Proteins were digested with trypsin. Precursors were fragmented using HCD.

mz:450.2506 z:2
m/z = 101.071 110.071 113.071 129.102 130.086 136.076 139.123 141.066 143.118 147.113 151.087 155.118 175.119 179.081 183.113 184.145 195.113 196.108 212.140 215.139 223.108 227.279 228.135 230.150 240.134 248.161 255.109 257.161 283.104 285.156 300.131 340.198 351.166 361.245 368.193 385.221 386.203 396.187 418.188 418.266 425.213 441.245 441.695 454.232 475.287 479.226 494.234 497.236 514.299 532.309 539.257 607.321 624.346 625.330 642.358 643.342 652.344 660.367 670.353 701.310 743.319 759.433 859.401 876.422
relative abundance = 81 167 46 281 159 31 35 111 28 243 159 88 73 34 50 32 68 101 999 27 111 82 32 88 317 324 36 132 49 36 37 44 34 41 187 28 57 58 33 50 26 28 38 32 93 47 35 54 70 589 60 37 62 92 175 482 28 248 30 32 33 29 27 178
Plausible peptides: {"GT[-18.0106]VQGGGLTK": 0.90}
Mods: dehydration on T2
Monoisotopic mass: 898.4872 Da
Mass error: -0.6 ppm
Explained intensity: 73%
Bonds covered: 8 of 9
Measured neutral mass: 898.487 Da
Residues whose order the peaks leave open: G1-T2
Matched peaks:
* 212.14 = a3
* 532.31 = y6
* 643.34 = y7-NH3
* 248.16 = y2
* 240.13 = b3
* 129.10 = y1-H2O
* 660.37 = y7
* 147.11 = y1
* 368.19 = b4
* 642.36 = y7-H2O
* 130.09 = y1-NH3
* 141.07 = b2
* 475.29 = y5
* 155.12 = internal T[-18.0106]V-CO
* 230.15 = y2-H2O
* 101.07 = immonium Q
* 514.30 = y6-H2O
* 624.35 = a8
* 539.26 = b7
* 183.11 = internal T[-18.0106]V
* 418.27 = y4
* 113.07 = a2
* 340.20 = a4
* 361.25 = y3
* 300.13 = internal QGGG
* 285.16 = internal VQG
* 351.17 = b4-NH3
* 228.14 = internal VQ
* 759.43 = y8
* 441.25 = precursor-H2O²⁺
* 652.34 = b8
* 215.14 = internal LT
* 425.21 = b5